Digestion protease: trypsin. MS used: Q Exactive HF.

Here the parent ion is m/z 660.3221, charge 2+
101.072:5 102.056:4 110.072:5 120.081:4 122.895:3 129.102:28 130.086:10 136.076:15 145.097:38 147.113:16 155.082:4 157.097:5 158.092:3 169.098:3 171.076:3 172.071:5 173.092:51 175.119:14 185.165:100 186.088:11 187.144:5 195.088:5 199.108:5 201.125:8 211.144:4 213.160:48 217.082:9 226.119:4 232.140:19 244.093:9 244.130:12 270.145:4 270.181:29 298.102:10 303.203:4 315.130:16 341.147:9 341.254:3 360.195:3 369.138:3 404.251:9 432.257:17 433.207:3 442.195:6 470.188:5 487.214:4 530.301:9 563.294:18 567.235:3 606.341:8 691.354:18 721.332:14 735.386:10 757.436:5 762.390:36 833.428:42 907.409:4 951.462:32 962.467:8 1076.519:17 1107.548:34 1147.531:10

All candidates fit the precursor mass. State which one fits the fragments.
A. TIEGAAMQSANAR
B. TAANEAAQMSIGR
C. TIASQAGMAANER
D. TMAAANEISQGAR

Answer: B
Counting the matched b and y ions gives 2 for A, 12 for B, 1 for C and 1 for D.

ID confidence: near certain, 99%
Peak identities: y1 = 175.12, y2 = 232.14, y4 = 432.26, y5 = 563.29, y6 = 691.35, y7 = 762.39, y8 = 833.43, y9 = 962.47, y10 = 1076.52, b2 = 173.09, b3 = 244.13, b5 = 487.21, y1-NH3 = 158.09, b2-H2O = 155.08, b3-H2O = 226.12, b4-NH3 = 341.15, b5-NH3 = 470.19, a2 = 145.10, int. ANE = 315.13, Imm-Q = 101.07, Imm-E = 102.06